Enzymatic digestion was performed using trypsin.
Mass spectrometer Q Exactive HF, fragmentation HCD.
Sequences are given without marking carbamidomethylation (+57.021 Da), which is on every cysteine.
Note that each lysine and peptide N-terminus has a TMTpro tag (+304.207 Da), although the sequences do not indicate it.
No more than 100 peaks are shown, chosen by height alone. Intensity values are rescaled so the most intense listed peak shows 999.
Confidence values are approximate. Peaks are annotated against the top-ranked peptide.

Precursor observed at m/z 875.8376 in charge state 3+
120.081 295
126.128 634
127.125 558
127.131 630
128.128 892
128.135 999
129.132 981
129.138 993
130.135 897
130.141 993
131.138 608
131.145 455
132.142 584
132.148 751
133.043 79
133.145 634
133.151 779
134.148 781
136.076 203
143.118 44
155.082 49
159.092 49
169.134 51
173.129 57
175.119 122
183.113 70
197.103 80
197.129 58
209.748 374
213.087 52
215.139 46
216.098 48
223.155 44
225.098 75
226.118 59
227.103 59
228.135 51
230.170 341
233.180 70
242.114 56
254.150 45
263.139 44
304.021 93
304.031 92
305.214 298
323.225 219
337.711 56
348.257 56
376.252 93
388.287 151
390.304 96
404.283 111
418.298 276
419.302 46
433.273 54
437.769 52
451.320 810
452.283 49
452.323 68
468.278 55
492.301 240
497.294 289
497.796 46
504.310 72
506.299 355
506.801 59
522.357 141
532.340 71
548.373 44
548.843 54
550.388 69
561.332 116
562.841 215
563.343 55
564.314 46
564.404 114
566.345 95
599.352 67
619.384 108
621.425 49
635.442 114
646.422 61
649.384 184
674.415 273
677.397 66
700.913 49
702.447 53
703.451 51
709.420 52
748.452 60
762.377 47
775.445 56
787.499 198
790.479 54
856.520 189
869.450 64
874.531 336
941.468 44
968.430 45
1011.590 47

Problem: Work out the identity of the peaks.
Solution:
- 126.13: reporter ion
- 127.13: reporter ion
- 127.13: reporter ion
- 128.13: reporter ion
- 128.14: reporter ion
- 129.13: reporter ion
- 129.14: reporter ion
- 130.14: reporter ion
- 130.14: reporter ion
- 131.14: reporter ion
- 131.15: reporter ion
- 132.14: reporter ion
- 132.15: reporter ion
- 133.15: reporter ion
- 133.15: reporter ion
- 134.15: reporter ion
- 136.08: imm. Y
- 305.21: tag ion
- 348.26: a1
- 376.25: b1
- 451.32: y1
- 452.32: y1 isotope
- 497.29: b7-18^2
- 497.80: b7-18^2 isotope
- 504.31: b2
- 506.30: b7^2
- 506.80: b7^2 isotope
- 561.33: b3
- 562.84: b8^2
- 563.34: b8^2 isotope
- 566.35: y2
- 619.38: b9^2
- 646.42: a4
- 649.38: y3-64
- 674.42: b4
- 700.91: b10^2
- 748.45: y4-64
- 787.50: b5
- 856.52: b6-18
- 1011.59: b7

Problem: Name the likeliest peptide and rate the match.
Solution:
1) AQGLISHIIYAQTLVM(ox)DK	0.99

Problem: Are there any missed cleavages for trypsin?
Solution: It has none.